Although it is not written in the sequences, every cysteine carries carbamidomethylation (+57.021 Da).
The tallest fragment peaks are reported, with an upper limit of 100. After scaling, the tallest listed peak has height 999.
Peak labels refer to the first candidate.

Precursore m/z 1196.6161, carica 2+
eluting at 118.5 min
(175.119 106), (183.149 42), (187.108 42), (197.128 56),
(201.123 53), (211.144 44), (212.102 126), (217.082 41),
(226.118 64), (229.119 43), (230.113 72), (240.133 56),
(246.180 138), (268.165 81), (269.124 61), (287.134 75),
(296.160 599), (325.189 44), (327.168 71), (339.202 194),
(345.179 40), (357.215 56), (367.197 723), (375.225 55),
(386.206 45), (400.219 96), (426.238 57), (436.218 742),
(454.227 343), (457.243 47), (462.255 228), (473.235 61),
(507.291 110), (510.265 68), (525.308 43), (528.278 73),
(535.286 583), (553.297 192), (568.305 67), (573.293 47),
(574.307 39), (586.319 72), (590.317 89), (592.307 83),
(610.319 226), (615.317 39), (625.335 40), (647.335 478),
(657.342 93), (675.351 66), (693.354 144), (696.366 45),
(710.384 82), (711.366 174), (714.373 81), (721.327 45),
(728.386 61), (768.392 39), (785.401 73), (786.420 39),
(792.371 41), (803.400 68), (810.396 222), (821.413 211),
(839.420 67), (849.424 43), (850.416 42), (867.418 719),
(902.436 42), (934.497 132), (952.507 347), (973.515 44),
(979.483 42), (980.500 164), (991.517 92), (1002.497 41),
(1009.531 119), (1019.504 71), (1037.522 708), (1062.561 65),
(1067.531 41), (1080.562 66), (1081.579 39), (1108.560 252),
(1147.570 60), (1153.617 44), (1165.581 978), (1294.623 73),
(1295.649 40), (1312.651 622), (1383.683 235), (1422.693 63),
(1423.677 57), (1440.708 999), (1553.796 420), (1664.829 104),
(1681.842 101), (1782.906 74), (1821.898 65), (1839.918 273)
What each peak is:
* 246.18 = y2 +VK
* 375.23 = y3 +E
* 462.26 = y4 +S
* 590.32 = y5 +Q
* 647.34 = y6 +G
* 810.40 = y7 +Y
* 867.42 = y8 +G
* 980.50 = y9 +L
* 1037.52 = y10 +G
* 1108.56 = y11 +A
* 1165.58 = y12 +G
* 1312.65 = y13 +F
* 1383.68 = y14 +A
* 1440.71 = y15 +G
* 1553.80 = y16 +L
* 1681.84 = y17 +Q
* 1782.91 = y18 +T
* 1839.92 = y19 +G
* 296.16 = b3 +[Gln->pyro-Glu]-QIA
* 367.20 = b4 +A
* 454.23 = b5 +S
* 553.30 = b6 +V
* 610.32 = b7 +G
* 711.37 = b8 +T
* 839.42 = b9 +Q
* 952.51 = b10 +L
* 1009.53 = b11 +G
* 1080.56 = b12 +A
* 357.22 = y3-H2O
* 573.29 = y5-NH3
* 1019.50 = y10-H2O
* 1147.57 = y12-H2O
* 1422.69 = y15-H2O
* 1423.68 = y15-NH3
* 768.39 = y16-H2O²⁺
* 1664.83 = y17-NH3
* 1821.90 = y19-H2O
* 436.22 = b5-H2O
* 535.29 = b6-H2O
* 592.31 = b7-H2O
* 693.35 = b8-H2O
* 821.41 = b9-H2O
* 934.50 = b10-H2O
* 991.52 = b11-H2O
* 1062.56 = b12-H2O
* 197.13 = a2
* 268.17 = a3
* 339.20 = a4
* 187.11 = internal-SV
* 201.12 = internal-EV-CO
* 212.10 = internal-TQ-H2O
* 217.08 = internal-SE
* 229.12 = internal-EV
* 230.11 = internal-TQ
* 269.12 = internal-GTQ-H2O
* 287.13 = internal-GTQ
* 345.18 = internal-SVGT
* 400.22 = internal-GTQL
Candidate: [Gln->pyro-Glu]-QIAASVGTQLGAFGAGLGYGQSEVK
Posterior probability: 99%
Molecular formula: C106H166N28O35; Calculated mass: 2391.2070 Da; Mass error: +4.4 ppm; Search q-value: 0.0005; Observed mass: 2391.218 Da

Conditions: Digestion protease: trypsin. Mass spectrometer Q Exactive Plus, fragmentation HCD.